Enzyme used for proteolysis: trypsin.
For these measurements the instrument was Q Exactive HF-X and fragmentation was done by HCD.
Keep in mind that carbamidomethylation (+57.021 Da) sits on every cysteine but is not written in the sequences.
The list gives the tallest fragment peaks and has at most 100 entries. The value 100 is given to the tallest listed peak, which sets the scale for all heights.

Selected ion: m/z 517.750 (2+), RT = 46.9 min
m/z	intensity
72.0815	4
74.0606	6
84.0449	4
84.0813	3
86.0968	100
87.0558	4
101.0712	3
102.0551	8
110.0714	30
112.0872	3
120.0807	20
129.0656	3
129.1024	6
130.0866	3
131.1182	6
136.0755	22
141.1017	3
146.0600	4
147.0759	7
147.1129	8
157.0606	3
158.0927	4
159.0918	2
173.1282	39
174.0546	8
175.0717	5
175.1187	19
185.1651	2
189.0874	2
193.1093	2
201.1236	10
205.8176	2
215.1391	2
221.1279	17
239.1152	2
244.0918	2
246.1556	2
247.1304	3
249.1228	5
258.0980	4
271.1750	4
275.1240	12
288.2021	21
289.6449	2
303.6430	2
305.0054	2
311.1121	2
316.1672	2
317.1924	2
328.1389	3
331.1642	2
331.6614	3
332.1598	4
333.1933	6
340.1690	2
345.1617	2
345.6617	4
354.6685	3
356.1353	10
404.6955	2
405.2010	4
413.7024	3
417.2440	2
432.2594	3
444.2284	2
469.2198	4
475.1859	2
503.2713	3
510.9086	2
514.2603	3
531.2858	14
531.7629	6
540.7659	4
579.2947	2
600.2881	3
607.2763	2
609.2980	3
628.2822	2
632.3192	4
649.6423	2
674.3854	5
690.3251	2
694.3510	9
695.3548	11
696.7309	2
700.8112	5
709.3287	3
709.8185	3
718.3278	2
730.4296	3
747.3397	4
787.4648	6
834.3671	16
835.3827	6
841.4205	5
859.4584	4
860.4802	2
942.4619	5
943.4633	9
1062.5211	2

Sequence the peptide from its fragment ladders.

Precursor at m/z 517.750 and 2+, hence neutral mass 1033.485 Da.

y series, read from the C-terminus, starting from water plus a proton (19.018):
y1 175.1187: +156.1009 = R
y2 246.1556: +71.0369 = A
y3 317.1924: +71.0368 = A
y4 503.2713: +186.0789 = W
y5 632.3192: +129.0479 = E
y6 747.3397: +115.0205 = D
y7 834.3671: +87.0274 = S
From the last y ion up to MH+: 200.13 = a gap consistent with L/I + S, or T + V

Partial sequence: [200.13]SDEWAAR.

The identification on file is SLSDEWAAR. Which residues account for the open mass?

200.13 = SL (calculated 200.116)
Whole peptide: calculated 1033.483 Da, measured 1033.485.

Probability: 99%
Marked peaks: y1 175.1187; y2 246.1556; y3 317.1924; y4 503.2713; y5 632.3192; y6 747.3397; y7 834.3671; b2 201.1236; y1-NH3 158.0927; a2 173.1282; imm(E-H2O) 84.0449; imm(L/I) 86.0968; imm(E) 102.0551; imm(R-NH3) 112.0872; imm(W) 159.0918